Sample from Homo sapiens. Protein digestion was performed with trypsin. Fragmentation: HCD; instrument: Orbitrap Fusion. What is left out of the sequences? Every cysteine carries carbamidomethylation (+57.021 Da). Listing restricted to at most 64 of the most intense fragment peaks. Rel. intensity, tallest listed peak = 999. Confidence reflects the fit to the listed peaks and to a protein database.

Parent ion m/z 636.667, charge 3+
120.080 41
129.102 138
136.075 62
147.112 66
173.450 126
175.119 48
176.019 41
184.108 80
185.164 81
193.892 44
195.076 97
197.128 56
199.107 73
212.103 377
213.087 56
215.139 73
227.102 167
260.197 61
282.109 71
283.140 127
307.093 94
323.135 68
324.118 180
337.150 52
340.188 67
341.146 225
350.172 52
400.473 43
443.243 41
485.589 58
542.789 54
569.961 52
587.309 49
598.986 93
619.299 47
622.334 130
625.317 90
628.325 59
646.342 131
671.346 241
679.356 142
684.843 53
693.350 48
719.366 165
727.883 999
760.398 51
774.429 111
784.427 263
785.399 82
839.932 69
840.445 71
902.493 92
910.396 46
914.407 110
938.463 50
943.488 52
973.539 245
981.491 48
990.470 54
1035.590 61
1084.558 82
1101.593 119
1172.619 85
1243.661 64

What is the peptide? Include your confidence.
NPELPNAAQAQKEEQLK, probability 0.99

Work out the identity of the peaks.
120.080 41 ?
129.102 138 y1-H2O
136.075 62 ?
147.112 66 y1
173.450 126 ?
175.119 48 ?
176.019 41 ?
184.108 80 a2
185.164 81 ?
193.892 44 ?
195.076 97 b2-NH3
197.128 56 ?
199.107 73 int. PE-CO
212.103 377 b2
213.087 56 ?
215.139 73 ?
227.102 167 int. PE
260.197 61 y2
282.109 71 ?
283.140 127 int. PNA
307.093 94 ?
323.135 68 b3-H2O
324.118 180 b3-NH3
337.150 52 ?
340.188 67 int. PEL
341.146 225 b3
350.172 52 ?
400.473 43 ?
443.243 41 y7-NH3²⁺
485.589 58 ?
542.789 54 y9-NH3²⁺
569.961 52 ?
587.309 49 ?
598.986 93 ?
619.299 47 ?
622.334 130 y11²⁺
625.317 90 ?
628.325 59 y5-H2O
646.342 131 y5
671.346 241 ?
679.356 142 y12²⁺
684.843 53 ?
693.350 48 ?
719.366 165 y13-NH3²⁺
727.883 999 y13²⁺
760.398 51 ?
774.429 111 y6
784.427 263 y14²⁺
785.399 82 ?
839.932 69 y15-H2O²⁺
840.445 71 y15-NH3²⁺
902.493 92 y7
910.396 46 ?
914.407 110 ?
938.463 50 ?
943.488 52 ?
973.539 245 y8
981.491 48 ?
990.470 54 ?
1035.590 61 ?
1084.558 82 y9-NH3
1101.593 119 y9
1172.619 85 y10
1243.661 64 y11

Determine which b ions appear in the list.
b2 and b3.

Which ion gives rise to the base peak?
The ion y13²⁺ gives the peak at m/z 727.883; it corresponds to the last 13 residues (PNAAQAQKEEQLK), charge 2+.

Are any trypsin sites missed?
Yes: after K12 (1 in all).